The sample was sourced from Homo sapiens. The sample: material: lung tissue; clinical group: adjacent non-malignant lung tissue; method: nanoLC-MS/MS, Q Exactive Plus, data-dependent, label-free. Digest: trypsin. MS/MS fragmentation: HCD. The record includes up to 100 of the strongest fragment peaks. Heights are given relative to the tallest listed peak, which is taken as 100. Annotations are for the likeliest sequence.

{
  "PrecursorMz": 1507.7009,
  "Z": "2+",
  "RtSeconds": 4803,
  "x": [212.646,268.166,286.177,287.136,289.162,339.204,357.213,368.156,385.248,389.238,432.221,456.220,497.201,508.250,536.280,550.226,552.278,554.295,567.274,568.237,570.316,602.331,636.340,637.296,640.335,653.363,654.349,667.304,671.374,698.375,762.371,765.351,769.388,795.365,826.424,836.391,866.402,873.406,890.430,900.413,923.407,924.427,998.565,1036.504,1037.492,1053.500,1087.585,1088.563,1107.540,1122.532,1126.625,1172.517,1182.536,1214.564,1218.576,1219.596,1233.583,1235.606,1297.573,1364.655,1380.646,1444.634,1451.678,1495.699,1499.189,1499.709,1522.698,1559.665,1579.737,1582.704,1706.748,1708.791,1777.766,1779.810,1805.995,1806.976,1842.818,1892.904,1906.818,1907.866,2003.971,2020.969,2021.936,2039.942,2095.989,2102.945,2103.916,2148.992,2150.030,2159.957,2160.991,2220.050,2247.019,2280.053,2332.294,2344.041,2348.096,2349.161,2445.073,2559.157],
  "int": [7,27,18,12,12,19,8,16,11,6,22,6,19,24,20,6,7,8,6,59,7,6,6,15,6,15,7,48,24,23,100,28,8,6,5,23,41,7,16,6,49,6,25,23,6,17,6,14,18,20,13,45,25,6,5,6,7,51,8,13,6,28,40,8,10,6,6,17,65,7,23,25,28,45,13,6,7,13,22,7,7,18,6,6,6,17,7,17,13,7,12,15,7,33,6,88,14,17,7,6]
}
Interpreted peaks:
287.136 y2-NH3
368.156 b4
456.220 internal-QAQQ
497.201 b5
508.250 y4
550.226 b6-H2O
568.237 b6
637.296 y5
667.304 b7
765.351 y6
795.365 b8
836.391 y7
866.402 b9
923.407 y8
1036.504 y9
1107.540 y10
1122.532 b11
1218.576 b12-NH3
1235.606 b12
1364.655 y12
1451.678 y13
1499.189 parent-NH3++
1522.698 y14
1579.737 y15
1708.791 y16
1779.810 b18
1892.904 y18
1907.866 b19
2020.969 y19
2148.992 y20
2160.991 b22-H2O
2220.050 y21
2348.096 y22
Ranked matches:
#1 [-17.0265]-QQGAEAVQAQQLAEGASEQALSAQEGFER	99%
Modifications: cyclisation to pyroglutamate on the N-terminus
Error: -4.7 ppm
Bonds covered: 22 of 28
Protein's organism: Homo sapiens
Stretches of unproven order: Q1-A4, G26-R29